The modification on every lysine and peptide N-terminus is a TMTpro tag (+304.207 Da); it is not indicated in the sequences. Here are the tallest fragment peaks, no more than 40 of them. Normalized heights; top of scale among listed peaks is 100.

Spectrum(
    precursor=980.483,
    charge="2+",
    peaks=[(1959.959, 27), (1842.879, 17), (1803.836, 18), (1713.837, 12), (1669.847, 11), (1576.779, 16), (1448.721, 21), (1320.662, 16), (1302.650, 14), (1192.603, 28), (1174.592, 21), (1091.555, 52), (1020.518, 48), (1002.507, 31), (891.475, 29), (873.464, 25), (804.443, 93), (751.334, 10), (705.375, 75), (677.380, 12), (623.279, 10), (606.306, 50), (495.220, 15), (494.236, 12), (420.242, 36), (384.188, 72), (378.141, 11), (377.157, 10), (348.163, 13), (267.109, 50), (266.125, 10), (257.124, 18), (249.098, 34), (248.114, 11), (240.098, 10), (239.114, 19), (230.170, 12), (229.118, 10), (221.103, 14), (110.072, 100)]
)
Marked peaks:
Imm-H 110.07
y2-18 229.12
internal HE-28 239.11
internal HE-18 249.10
internal QQ 257.12
internal QH 266.13
internal HE 267.11
y3 384.19
b1 420.24
y4-18 494.24
y4-17 495.22
b3 606.31
y5-17 623.28
a4 677.38
b4 705.38
y6-17 751.33
b5 804.44
b6-18 873.46
b6 891.48
b7-18 1002.51
b7 1020.52
b8 1091.56
b9-18 1174.59
b9 1192.60
b10-18 1302.65
b10 1320.66
b11 1448.72
b12 1576.78
b13 1713.84
b14 1842.88
parent 1959.96
Assignment: DGEVVSEATQQQHEV
Posterior probability: 99%
Modifications: only the fixed ones
Formula: C75[13C]7H131N21[15N]2O32
Bond coverage: 13 of 14
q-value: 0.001
Species: Homo sapiens
Neutral mass: 1958.951 Da

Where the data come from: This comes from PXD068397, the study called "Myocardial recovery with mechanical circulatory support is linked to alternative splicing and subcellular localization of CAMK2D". Species sampled: Homo sapiens. Protein digestion was performed with trypsin. MS used: Q Exactive HF-X. The software merged each recognised isotope cluster into one peak at charge 1.